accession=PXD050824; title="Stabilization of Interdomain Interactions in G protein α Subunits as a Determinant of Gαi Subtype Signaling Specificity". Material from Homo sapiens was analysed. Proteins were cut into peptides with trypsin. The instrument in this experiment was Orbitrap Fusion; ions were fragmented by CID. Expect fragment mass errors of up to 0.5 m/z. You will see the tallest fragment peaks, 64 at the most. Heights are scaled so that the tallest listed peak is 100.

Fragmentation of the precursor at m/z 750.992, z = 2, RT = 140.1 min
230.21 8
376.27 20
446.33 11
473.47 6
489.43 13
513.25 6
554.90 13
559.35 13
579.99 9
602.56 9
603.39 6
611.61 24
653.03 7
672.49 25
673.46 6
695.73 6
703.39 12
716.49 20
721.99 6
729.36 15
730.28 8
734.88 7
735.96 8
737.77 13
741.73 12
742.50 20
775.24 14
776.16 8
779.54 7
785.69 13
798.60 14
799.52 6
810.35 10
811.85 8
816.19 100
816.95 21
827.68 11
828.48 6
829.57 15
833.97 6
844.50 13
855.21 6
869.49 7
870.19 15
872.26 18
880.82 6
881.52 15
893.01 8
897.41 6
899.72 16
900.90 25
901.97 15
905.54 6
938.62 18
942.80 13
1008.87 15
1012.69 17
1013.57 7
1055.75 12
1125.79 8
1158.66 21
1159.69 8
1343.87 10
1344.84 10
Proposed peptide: (tmt)-SELLLNILK(tmt) (confident, 99%)
Modified residues: a TMT 6/10/11-plex tag on the N-terminus and a TMT 6/10/11-plex tag on K9 | Elemental formula: C64[13C]8H127N13[15N]2O18 | Cleavages seen: 7 of 8 | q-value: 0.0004 | Observed mass: 1499.969 Da
Peak identities:
376.27,y1+
489.43,y2+
602.56,y3+
716.49,y4+
829.57,y5+
942.80,y6+
1055.75,y7+
446.33,b2+
559.35,b3+
672.49,b4+
899.72,b6+
1012.69,b7+
1125.79,b8+
881.52,b6-H2O+
673.46,b4+ iso1
1013.57,b7+ iso1